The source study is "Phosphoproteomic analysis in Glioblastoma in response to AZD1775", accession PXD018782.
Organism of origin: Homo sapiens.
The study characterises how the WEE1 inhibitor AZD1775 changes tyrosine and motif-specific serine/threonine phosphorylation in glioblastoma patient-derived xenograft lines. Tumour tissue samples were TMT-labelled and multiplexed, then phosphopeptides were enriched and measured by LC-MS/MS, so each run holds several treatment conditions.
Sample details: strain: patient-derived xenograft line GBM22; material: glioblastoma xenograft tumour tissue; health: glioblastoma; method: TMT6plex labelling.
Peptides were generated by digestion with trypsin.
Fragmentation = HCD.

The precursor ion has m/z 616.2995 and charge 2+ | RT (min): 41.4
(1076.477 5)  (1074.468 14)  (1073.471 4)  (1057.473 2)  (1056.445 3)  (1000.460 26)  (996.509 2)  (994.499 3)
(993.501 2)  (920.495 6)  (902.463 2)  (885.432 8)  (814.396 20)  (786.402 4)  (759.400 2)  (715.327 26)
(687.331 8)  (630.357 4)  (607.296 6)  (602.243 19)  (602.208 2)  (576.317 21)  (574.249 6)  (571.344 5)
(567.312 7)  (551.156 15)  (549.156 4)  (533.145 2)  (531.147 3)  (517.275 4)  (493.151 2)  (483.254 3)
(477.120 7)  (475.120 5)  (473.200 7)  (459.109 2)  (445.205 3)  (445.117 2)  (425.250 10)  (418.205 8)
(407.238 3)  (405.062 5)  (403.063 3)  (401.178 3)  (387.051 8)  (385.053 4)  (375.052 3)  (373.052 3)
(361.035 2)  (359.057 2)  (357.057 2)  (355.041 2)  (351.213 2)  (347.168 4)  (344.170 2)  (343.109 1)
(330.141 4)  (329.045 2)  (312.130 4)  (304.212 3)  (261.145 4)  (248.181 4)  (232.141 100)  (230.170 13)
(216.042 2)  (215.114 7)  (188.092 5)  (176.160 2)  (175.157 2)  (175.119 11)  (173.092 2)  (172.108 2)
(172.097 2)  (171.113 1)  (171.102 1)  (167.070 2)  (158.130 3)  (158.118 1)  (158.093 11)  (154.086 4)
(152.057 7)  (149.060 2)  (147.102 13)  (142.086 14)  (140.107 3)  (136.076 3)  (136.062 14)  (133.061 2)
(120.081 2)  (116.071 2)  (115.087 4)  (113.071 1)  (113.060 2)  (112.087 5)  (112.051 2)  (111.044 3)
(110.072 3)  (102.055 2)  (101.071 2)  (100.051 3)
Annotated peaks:
| m/z | ion |
|---|---|
| 175.119 | y1 +R |
| 232.141 | y2 +G |
| 347.168 | y3 +D |
| 418.205 | y4 +A |
| 517.275 | y5 +V |
| 630.357 | y6 +I |
| 759.400 | y7 +E |
| 473.200 | b1 +(tmt)-Y(ph) |
| 602.243 | b2 +E |
| 715.327 | b3 +I |
| 814.396 | b4 +V |
| 885.432 | b5 +A |
| 1000.460 | b6 +D |
| 1057.473 | b7 +G |
| 158.093 | y1-NH3 |
| 215.114 | y2-NH3 |
| 330.141 | y3-NH3 |
| 401.178 | y4-NH3 |
| 445.205 | a1 |
| 574.249 | a2 |
| 687.331 | a3 |
| 786.402 | a4 |
| 567.312 | p-H3PO4++ |
| 607.296 | p-H2O++ |
| 171.113 | int. VA |
| 102.055 | Imm-E |
| 112.087 | Imm-R-NH3 |
| 136.076 | Imm-Y |
| 216.042 | Imm-Y(ph) |
| 230.170 | tag ion |
Possible identities: {"(tmt)-Y(ph)EIVADGR": 0.99}
Mods: a TMT 6/10/11-plex tag on the N-terminus and phosphorylation on Y1
Calculated mass: 1230.5849 Da
Precursor error: -0.3 ppm
Explained intensity: 53%
Bonds covered: 7 of 7
Order not fixed by the main ion series: none